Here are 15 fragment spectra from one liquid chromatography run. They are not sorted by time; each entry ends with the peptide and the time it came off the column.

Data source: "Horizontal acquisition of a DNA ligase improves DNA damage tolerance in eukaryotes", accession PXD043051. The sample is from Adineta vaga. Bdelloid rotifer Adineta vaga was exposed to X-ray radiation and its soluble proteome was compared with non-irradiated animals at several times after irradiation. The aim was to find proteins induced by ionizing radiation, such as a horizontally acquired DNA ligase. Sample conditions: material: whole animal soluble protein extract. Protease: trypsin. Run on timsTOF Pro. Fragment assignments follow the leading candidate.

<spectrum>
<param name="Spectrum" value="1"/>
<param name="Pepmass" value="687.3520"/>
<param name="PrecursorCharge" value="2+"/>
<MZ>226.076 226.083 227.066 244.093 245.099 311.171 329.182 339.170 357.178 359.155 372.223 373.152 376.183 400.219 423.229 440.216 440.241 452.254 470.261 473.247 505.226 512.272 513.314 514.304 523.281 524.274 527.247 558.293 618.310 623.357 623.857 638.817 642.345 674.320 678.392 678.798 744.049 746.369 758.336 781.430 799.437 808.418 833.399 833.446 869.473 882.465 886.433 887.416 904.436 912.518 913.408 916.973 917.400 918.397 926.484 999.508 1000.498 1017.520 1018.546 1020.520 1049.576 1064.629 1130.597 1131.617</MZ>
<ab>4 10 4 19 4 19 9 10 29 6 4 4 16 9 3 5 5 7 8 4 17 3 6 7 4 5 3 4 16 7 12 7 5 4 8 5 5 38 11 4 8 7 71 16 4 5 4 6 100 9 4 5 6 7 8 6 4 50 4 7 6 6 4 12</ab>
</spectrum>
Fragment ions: 904.436 (y9), 833.399 (y8), 1017.520 (y10), 746.369 (y7), 357.178 (b3), 244.093 (b2), 505.226 (y4), 376.183 (y3), 618.310 (y5), 339.170 (b3-18), 226.083 (b2-18), 329.182 (a3), 470.261 (b4), 452.254 (b4-18), 359.155 (y3-17), 999.508 (y10-18), 887.416 (y9-17), 524.274 (b5-17), 227.066 (b2-17), 1130.597 (y11), 886.433 (y9-18), 869.473 (b9), 1000.498 (y10-17)
Match: ENIIASGALENDK
How sure: almost certain, 99%
Looks chimeric with: KPVHLTAFIGYK (2+, m/z 687.40): 799.437 (y7), 912.518 (y8), 1049.576 (y9), 1064.629 (b10)
Eluted at 38.7 min

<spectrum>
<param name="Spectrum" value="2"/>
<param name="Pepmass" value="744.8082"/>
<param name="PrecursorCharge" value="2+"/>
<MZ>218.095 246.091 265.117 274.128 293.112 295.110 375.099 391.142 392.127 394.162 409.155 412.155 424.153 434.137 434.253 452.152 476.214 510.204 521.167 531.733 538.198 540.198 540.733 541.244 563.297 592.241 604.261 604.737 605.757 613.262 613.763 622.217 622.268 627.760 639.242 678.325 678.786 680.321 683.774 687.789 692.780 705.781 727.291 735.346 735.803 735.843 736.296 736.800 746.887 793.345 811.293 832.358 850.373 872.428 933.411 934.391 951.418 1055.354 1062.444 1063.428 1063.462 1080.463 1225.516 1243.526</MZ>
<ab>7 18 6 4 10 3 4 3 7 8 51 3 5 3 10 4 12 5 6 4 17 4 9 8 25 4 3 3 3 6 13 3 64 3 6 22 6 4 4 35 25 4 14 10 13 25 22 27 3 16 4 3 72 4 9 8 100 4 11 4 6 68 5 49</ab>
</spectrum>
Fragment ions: 951.418 (y8), 850.373 (y7), 1080.463 (y9), 622.268 (y10^2), 409.155 (b3), 1243.526 (y10), 687.789 (y11^2), 736.800 (precursor-17^2 isotope), 563.297 (y4), 736.296 (precursor-17^2), 678.325 (y5), 246.091 (b2), 538.198 (b4), 793.345 (y6), 735.803 (precursor-18^2), 613.763 (y10-17^2), 476.214 (y8^2), 1062.444 (y9-18), 293.112 (int. YE), 434.253 (y3), 540.733 (y9^2), 933.411 (y8-18), 934.391 (y8-17), 394.162 (int. YET), 218.095 (a2), 392.127 (b3-17), 521.167 (b4-17), 613.262 (y10-18^2), 678.786 (y11-18^2), 639.242 (b5), 265.117 (int. YE-28), 424.153 (int. MYE), 1225.516 (y10-18), 510.204 (a4), 531.733 (y9-18^2), 811.293 (b7), 1055.354 (b9), 1063.428 (y9-17), 295.110 (int. MY), 622.217 (b5-17), 391.142 (b3-18), 832.358 (y7-18)
Match: NMYETGDDEMKR
How sure: almost certain, 99%
Eluted at 19.0 min

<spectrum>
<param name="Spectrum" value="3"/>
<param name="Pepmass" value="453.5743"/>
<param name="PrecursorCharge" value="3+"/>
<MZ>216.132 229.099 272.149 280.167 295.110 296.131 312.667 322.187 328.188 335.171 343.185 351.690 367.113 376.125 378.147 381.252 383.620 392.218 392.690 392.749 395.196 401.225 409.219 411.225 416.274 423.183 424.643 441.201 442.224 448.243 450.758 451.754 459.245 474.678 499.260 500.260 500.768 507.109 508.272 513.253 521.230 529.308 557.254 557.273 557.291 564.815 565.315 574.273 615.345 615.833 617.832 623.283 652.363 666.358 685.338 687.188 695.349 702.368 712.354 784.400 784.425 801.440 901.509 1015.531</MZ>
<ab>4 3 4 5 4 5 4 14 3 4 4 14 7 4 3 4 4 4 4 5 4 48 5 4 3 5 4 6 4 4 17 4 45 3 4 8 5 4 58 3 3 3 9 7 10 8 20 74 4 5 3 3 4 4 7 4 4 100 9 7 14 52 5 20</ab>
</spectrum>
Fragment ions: 702.368 (y5), 574.273 (y4), 508.272 (y8^2), 801.440 (y6), 401.225 (y6^2), 459.245 (y3), 1015.531 (y8), 450.758 (y7^2), 351.690 (y5^2), 322.187 (y2), 557.254 (y4-17), 564.815 (y9^2), 784.400 (y6-17), 685.338 (y5-17), 441.201 (b4-18), 392.218 (y6-18^2), 442.224 (y3-17), 615.345 (y10^2), 499.260 (y8-18^2), 328.188 (int. IDV)
Match: ETIDVVKDHFR
How sure: almost certain, 99%
Eluted at 33.5 min

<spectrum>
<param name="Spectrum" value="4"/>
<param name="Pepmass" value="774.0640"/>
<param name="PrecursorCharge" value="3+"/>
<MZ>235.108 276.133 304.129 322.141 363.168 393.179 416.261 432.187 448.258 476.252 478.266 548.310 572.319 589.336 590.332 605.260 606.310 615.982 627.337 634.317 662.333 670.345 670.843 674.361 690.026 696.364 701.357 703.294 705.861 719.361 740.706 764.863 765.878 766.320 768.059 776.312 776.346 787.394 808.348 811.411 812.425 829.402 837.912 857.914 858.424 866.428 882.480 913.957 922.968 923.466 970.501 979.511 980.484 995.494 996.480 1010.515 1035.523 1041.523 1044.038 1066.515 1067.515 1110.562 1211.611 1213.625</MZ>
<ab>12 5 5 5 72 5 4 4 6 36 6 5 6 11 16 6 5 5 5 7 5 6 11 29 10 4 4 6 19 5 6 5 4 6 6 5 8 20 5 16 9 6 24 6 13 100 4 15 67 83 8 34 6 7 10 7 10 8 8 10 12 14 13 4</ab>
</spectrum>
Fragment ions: 866.428 (y16^2), 923.466 (y17^2 isotope), 363.168 (b3), 922.968 (y17^2), 476.252 (b4), 979.511 (y18^2), 674.361 (y6), 837.912 (y15^2), 787.394 (y14^2), 705.861 (y13^2), 811.411 (y7), 913.957 (y17-18^2), 1110.562 (y10), 1211.611 (y11), 235.108 (b2), 589.336 (b5), 970.501 (y18-18^2), 829.402 (y15-17^2), 768.059 (precursor-18^3), 448.258 (a4), 857.914 (y16-17^2), 670.345 (y12^2), 276.133 (int. FQ), 322.141 (int. GTY), 393.179 (int. GTYA), 606.310 (y11^2), 304.129 (int. GTY-18), 416.261 (y3)
Match: SFQIIGTYAQTELGHGSNLQR
How sure: almost certain, 99%
Eluted at 59.8 min

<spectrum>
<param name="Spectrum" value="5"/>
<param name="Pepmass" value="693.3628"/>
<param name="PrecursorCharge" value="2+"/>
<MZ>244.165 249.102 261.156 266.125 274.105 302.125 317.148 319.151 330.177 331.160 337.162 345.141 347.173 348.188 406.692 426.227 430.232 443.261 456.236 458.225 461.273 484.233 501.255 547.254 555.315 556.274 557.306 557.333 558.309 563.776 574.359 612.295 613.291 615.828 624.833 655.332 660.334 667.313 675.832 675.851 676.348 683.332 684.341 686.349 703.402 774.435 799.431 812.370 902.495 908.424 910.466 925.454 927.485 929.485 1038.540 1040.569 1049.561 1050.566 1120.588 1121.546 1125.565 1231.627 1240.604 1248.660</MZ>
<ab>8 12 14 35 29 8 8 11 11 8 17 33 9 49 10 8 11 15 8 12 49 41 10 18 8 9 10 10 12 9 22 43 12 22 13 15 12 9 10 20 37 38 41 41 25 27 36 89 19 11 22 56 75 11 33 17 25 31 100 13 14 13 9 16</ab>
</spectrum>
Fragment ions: 1120.588 (y10), 812.370 (b7), 925.454 (b8), 348.188 (y3), 461.273 (y4), 612.295 (b5), 484.233 (b4), 683.332 (b6), 266.125 (b2), 1038.540 (b9), 1050.566 (y9 isotope), 774.435 (y7), 1049.561 (y9), 703.402 (y6), 574.359 (y5), 615.828 (y11-18^2), 902.495 (y8), 337.162 (b3), 1248.660 (y11), 655.332 (a6), 443.261 (y4-18), 261.156 (y2), 1125.565 (b10), 1231.627 (y11-17), 624.833 (y11^2), 249.102 (b2-17), 908.424 (b8-17), 330.177 (y3-18), 319.151 (b3-18), 557.333 (y5-17), 406.692 (b7^2), 347.173 (int. QAF), 456.236 (a4), 331.160 (y3-17)
Match: HQAFQAEILSNK
How sure: almost certain, 99%
Eluted at 30.2 min

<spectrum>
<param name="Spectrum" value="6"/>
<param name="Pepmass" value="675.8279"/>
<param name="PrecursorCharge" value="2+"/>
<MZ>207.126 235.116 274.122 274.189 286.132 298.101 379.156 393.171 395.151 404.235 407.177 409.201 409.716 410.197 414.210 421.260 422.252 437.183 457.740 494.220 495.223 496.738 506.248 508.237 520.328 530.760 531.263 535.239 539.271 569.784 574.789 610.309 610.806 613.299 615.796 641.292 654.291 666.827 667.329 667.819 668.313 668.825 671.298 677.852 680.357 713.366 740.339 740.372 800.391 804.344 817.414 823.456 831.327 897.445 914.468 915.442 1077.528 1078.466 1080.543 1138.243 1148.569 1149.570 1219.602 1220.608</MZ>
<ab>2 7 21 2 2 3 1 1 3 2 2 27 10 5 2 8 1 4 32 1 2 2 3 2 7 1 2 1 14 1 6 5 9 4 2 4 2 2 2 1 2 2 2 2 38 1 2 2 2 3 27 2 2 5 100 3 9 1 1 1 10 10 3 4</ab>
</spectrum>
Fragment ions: 914.468 (y7), 680.357 (y5), 457.740 (y7^2), 817.414 (y6), 274.122 (b3), 539.271 (y8^2), 1149.570 (y9 isotope), 1148.569 (y9), 1077.528 (y8), 421.260 (y3), 520.328 (y4), 574.789 (y9^2), 610.309 (y10^2), 897.445 (y7-17), 641.292 (int. PHC(+57.02)VF), 437.183 (b4), 395.151 (int. PHC(+57.02)), 506.248 (int. C(+57.02)VFV), 1219.602 (y10), 800.391 (y6-17), 667.329 (precursor-18^2 isotope), 671.298 (b6), 407.177 (int. C(+57.02)VF), 274.189 (y2), 404.235 (y3-17), 531.263 (y8-17^2 isotope), 666.827 (precursor-18^2), 831.327 (b7), 530.760 (y8-17^2), 494.220 (int. PHC(+57.02)V)
Match: MAAYPHC(+57.02)VFVR
How sure: almost certain, 99%
Eluted at 34.5 min

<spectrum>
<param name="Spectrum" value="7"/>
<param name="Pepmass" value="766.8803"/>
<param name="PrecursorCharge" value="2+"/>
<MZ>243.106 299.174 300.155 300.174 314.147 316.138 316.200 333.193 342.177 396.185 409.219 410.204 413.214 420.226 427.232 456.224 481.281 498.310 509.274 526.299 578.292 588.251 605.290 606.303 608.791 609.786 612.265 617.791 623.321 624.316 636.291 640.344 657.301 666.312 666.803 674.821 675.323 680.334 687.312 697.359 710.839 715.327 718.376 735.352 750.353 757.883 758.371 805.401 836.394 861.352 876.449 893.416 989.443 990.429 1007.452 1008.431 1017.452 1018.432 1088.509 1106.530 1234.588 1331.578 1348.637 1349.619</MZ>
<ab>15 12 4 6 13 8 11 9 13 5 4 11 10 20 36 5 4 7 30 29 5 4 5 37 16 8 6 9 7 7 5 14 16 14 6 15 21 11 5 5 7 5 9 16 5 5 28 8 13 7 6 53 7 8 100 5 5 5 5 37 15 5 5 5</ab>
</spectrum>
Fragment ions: 1007.452 (y8), 893.416 (y7), 606.303 (y4), 1106.530 (y9), 427.232 (b4), 509.274 (b5-17), 526.299 (b5), 758.371 (precursor-17^2), 675.323 (y11^2 isotope), 420.226 (y3), 735.352 (y5), 608.791 (y10-18^2), 674.821 (y11^2), 1234.588 (y10), 640.344 (b6), 666.312 (y11-17^2), 342.177 (int. NQV), 836.394 (y6), 314.147 (int. ANQ), 299.174 (b3), 410.204 (b4-17), 680.334 (b7-17), 413.214 (int. ANQV), 333.193 (y2), 617.791 (y10^2), 990.429 (y8-17), 623.321 (b6-17), 989.443 (y8-18), 1348.637 (y11), 456.224 (int. NQVN), 757.883 (precursor-18^2), 1088.509 (y9-18), 697.359 (b7), 409.219 (b4-18)
Match: LANQVNGTEWSWK
How sure: almost certain, 99%
Eluted at 48.2 min

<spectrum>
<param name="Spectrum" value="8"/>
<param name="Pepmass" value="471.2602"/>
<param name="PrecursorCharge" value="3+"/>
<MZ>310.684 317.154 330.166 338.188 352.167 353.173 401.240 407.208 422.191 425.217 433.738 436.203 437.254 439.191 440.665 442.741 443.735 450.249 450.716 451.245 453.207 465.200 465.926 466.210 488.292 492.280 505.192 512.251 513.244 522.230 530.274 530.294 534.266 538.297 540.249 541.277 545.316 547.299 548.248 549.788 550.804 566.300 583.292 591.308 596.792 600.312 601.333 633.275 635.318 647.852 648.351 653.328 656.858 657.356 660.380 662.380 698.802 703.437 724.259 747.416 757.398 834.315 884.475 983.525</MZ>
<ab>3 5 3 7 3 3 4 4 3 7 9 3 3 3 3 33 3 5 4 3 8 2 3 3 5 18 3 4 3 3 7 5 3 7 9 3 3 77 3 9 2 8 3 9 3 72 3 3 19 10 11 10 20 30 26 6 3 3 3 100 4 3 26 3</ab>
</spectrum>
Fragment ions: 747.416 (y6), 547.299 (y4), 600.312 (y10^2), 442.741 (y7^2), 657.356 (y11^2 isotope), 660.380 (y5), 884.475 (y7), 656.858 (y11^2), 492.280 (y8^2), 648.351 (y11-18^2 isotope), 647.852 (y11-18^2), 433.738 (y7-18^2), 591.308 (y10-18^2), 549.788 (y9^2), 453.207 (int. TDVH), 530.274 (y4-17), 450.249 (y3), 541.277 (y9-17^2), 439.191 (int. DVHS), 330.166 (int. LTD), 437.254 (int. VHSI)
Match: VLTDVHSIPQFR
How sure: almost certain, 99%
Eluted at 47.3 min

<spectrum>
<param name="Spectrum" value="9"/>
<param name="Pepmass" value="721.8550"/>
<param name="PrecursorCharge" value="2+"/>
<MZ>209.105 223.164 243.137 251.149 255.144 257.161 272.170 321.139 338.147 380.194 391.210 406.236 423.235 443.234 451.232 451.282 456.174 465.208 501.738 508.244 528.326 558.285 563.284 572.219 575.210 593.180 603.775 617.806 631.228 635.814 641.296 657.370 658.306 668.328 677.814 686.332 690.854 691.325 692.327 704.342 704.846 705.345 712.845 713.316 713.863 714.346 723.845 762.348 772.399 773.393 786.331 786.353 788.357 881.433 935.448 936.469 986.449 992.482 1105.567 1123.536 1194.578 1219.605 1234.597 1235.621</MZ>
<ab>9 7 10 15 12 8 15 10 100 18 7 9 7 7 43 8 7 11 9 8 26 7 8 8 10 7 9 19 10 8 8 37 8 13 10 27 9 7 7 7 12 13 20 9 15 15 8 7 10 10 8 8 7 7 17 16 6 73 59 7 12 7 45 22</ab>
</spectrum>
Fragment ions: 338.147 (b3), 992.482 (y8), 1105.567 (y9), 1234.597 (y10), 451.232 (b4), 657.370 (y5), 686.332 (y11^2), 528.326 (y4), 712.845 (precursor-18^2), 617.806 (y10^2), 380.194 (int. HEL), 935.448 (y7), 272.170 (y2), 255.144 (y2-17), 772.399 (y6), 677.814 (y11-17^2), 209.105 (b2), 786.331 (b7), 508.244 (b5), 257.161 (int. QK), 423.235 (a4)
Match: AHELGYDEQKPR
How sure: almost certain, 99%
Eluted at 8.9 min

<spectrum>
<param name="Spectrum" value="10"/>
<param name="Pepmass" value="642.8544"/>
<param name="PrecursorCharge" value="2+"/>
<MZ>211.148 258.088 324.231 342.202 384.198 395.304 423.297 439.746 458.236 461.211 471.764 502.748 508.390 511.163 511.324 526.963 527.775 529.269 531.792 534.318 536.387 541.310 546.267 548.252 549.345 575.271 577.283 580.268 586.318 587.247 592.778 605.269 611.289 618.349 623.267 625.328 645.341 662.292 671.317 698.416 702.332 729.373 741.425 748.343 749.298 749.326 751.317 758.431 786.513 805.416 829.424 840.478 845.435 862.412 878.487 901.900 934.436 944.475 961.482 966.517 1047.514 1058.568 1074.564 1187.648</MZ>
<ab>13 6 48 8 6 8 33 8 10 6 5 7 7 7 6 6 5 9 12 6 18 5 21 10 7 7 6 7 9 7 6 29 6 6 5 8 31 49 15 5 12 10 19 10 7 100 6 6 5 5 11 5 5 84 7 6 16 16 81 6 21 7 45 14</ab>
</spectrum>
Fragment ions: 749.326 (y8), 862.412 (y9), 961.482 (y10), 662.292 (y7), 324.231 (b3), 1074.564 (y11), 423.297 (b4), 605.269 (y6), 536.387 (b5), 1187.648 (y12), 211.148 (b2), 548.252 (y5), 529.269 (y11-17^2), 395.304 (a4), 508.390 (a5)
Match: PLIVISGGPC(+57.02)SGK
How sure: almost certain, 99%
Eluted at 45.2 min

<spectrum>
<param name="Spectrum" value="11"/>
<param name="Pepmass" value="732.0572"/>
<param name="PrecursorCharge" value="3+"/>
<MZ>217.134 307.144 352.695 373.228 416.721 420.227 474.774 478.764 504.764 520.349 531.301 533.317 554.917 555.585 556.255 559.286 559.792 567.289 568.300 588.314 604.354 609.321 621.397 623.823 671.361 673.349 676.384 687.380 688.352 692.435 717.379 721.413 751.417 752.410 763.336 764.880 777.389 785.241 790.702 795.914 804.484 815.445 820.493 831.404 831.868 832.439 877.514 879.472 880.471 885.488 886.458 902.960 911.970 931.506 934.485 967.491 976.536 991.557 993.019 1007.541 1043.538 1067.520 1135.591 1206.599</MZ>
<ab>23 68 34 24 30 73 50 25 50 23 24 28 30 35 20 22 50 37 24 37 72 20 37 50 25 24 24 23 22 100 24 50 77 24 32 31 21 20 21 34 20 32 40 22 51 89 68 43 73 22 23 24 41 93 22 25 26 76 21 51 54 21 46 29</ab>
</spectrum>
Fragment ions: 931.506 (b8), 832.439 (b7), 751.417 (y6), 420.227 (y3), 604.354 (y5), 307.144 (y2), 1007.541 (y8), 623.823 (y10-17^2), 559.792 (y9-17^2), 1135.591 (y9), 879.472 (y7), 795.914 (b13^2), 352.695 (b6^2), 416.721 (b7^2), 533.317 (y4), 568.300 (y9^2), 673.349 (y11-17^2)
Match: M(+15.99)LKPFAQVQQQQFALLC(+57.02)K
How sure: almost certain, 98%
Eluted at 57.6 min

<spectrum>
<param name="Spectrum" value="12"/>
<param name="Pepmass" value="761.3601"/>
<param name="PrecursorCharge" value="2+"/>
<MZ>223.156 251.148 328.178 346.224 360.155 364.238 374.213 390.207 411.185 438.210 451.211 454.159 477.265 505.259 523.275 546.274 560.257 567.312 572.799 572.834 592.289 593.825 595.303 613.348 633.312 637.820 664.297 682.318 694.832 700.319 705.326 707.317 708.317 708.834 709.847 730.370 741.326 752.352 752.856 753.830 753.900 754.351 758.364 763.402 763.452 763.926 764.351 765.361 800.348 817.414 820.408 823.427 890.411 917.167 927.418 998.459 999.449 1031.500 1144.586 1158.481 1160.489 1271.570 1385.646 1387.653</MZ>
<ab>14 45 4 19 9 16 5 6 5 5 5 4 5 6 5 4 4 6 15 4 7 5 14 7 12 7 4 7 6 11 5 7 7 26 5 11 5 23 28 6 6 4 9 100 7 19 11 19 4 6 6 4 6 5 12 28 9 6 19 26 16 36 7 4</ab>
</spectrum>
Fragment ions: 251.148 (b2), 1271.570 (y10), 752.856 (precursor-17^2), 998.459 (y8), 1158.481 (y9), 752.352 (precursor-18^2), 346.224 (b3-18), 364.238 (b3), 223.156 (a2), 595.303 (b5), 927.418 (y7), 633.312 (y5), 730.370 (a6), 764.351 (y6), 999.449 (b8-18), 758.364 (b6), 505.259 (y4), 567.312 (a5)
Match: HLLC(+57.02)AYMQGLC(+57.02)R
How sure: almost certain, 99%
Eluted at 48.2 min

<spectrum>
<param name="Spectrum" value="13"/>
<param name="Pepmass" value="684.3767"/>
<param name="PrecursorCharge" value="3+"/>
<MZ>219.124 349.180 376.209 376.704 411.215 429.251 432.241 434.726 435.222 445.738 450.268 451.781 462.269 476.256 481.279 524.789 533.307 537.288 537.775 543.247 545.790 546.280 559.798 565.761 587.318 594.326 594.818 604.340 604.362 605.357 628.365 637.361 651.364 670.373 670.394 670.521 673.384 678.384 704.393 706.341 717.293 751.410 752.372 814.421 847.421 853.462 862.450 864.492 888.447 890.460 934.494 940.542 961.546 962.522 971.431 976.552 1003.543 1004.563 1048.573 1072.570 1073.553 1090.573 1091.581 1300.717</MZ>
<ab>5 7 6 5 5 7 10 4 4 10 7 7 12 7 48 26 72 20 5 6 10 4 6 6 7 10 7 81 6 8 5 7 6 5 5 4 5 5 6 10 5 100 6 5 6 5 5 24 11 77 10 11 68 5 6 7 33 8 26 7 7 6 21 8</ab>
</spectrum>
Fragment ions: 751.410 (y7), 604.340 (y6), 890.460 (b8), 533.307 (y5), 961.546 (y9), 481.279 (y9^2), 1003.543 (b9), 1048.573 (y10), 524.789 (y10^2), 864.492 (y8), 537.288 (b10-17^2), 462.269 (y4), 545.790 (b10^2), 594.326 (b11^2), 445.738 (b8^2), 1300.717 (b12), 587.318 (y6-17), 1072.570 (b10-18), 1073.553 (b10-17), 429.251 (int. PIFA), 349.180 (y3), 376.209 (y7^2), 1090.573 (b10), 670.373 (b6), 678.384 (precursor-18^3)
Match: AIDKLEGYISPIFAAISSR
How sure: almost certain, 99%
Eluted at 88.4 min

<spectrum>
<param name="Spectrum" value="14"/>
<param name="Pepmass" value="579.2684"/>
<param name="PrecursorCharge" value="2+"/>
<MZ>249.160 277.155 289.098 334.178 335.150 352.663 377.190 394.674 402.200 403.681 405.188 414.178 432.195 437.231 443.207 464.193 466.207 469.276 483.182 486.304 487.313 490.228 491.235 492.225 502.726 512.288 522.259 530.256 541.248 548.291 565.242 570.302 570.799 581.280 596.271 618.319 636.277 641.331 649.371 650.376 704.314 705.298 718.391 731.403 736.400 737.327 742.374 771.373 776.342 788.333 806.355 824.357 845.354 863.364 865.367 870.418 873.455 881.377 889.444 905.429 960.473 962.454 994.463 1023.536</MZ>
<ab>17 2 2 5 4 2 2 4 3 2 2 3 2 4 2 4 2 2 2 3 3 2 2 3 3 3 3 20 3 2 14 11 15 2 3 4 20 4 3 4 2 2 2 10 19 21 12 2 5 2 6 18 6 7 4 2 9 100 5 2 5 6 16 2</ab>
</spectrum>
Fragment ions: 881.377 (y8), 737.327 (y6), 636.277 (y5), 824.357 (y7), 249.160 (a2), 994.463 (y9), 565.242 (y4), 863.364 (y8-18), 806.355 (y7-18), 334.178 (b3), 335.150 (y2), 464.193 (y3), 522.259 (b5), 277.155 (b2), 403.681 (y7-18^2)
Match: YLGSTATEC(+57.02)R
How sure: almost certain, 99%
Eluted at 14.8 min

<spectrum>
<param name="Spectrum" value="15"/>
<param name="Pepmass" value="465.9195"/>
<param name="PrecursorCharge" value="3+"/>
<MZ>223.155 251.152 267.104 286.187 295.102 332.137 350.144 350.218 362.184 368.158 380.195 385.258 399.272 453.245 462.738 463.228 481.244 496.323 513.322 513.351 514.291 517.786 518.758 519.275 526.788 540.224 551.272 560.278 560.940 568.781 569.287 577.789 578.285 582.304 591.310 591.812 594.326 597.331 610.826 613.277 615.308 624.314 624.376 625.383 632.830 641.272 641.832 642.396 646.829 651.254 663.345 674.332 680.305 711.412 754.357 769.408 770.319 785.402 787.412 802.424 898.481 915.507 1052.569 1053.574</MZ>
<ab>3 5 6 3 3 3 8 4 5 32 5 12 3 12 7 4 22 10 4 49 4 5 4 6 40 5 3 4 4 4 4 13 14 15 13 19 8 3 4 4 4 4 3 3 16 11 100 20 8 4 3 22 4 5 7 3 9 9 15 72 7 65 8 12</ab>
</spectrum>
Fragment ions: 641.832 (y10^2), 802.424 (y6), 915.507 (y7), 513.351 (y4), 526.788 (y8^2), 368.158 (int. TEH), 481.244 (b4), 642.396 (y5), 591.812 (y9^2 isotope), 632.830 (y10-18^2), 582.304 (y9-18^2), 591.310 (y9^2), 453.245 (a4), 496.323 (y4-17), 785.402 (y6-17), 594.326 (b5), 350.144 (int. TEH-18), 1052.569 (y8), 898.481 (y7-17), 754.357 (b6), 517.786 (y8-18^2), 380.195 (int. EHL), 540.224 (int. EHLC(+57.02)), 251.152 (int. HL), 362.184 (int. EHL-18), 463.228 (b4-18), 286.187 (y2-17), 223.155 (int. HL-28), 399.272 (y3-17)
Match: ITEHLC(+57.02)EPLRK
How sure: almost certain, 99%
Eluted at 18.8 min